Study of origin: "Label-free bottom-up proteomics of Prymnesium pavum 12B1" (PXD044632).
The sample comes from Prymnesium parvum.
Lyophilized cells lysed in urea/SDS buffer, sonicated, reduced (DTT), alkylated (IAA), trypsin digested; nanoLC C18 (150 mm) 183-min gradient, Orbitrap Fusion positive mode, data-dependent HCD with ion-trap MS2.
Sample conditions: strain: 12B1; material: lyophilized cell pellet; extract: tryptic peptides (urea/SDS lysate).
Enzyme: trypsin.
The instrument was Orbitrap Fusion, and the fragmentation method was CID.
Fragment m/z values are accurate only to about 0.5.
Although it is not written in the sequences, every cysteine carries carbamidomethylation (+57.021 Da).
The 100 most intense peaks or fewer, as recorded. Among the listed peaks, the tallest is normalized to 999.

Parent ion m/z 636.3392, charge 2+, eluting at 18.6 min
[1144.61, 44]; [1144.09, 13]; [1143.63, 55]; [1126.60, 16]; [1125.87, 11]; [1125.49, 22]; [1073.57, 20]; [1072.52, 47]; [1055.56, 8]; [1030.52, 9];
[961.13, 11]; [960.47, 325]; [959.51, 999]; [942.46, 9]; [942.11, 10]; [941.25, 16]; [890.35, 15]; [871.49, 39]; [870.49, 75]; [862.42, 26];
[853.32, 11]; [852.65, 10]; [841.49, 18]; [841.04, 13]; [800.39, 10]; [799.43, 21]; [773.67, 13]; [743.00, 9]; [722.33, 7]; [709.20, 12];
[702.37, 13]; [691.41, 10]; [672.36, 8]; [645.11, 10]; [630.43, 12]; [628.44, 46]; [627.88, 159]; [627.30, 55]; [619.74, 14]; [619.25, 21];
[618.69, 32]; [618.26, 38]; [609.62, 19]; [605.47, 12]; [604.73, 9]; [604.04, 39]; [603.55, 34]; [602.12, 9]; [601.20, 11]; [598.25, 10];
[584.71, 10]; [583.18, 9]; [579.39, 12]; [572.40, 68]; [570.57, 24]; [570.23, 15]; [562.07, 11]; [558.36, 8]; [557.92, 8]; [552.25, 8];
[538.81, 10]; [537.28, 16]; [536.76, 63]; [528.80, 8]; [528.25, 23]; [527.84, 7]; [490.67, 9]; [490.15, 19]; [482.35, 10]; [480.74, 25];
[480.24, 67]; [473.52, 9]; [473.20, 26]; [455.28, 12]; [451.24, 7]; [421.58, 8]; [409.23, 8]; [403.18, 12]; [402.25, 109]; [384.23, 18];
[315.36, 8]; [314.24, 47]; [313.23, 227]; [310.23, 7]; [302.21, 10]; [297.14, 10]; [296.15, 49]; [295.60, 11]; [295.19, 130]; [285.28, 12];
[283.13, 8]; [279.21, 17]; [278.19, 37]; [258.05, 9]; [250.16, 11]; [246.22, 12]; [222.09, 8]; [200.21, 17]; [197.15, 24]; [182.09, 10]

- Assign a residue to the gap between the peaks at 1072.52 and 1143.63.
  Subtraction gives 71.11, which matches the residue mass of alanine (A) (71.04).

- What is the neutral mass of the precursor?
  The expression (m/z − 1.00728) × 2 evaluates to 1270.664 Da.

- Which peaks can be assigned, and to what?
  402.25: y4, 473.20: y5 +A, 862.42: y8 +CTQ, 959.51: y9 +P, 480.24: y9²⁺, 1072.52: y10 +I, 536.76: y10²⁺, 1143.63: y11 +A, 572.40: y11²⁺, 313.23: b3 +KAI, 799.43: b7, 870.49: b8 +A, 295.19: b3-H2O, 403.18: y4+i, 800.39: b7+i, 871.49: b8+i, 960.47: y9+i, 1073.57: y10+i

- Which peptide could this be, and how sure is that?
  KAIPCTQAPSAK
Assignment confidence: very strong, 99%

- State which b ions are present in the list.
  b3, b7 and b8.

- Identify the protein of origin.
  F-ATPase gamma subunit (AB1Y20_023323, A0AB34JGA5), residues 201 to 212.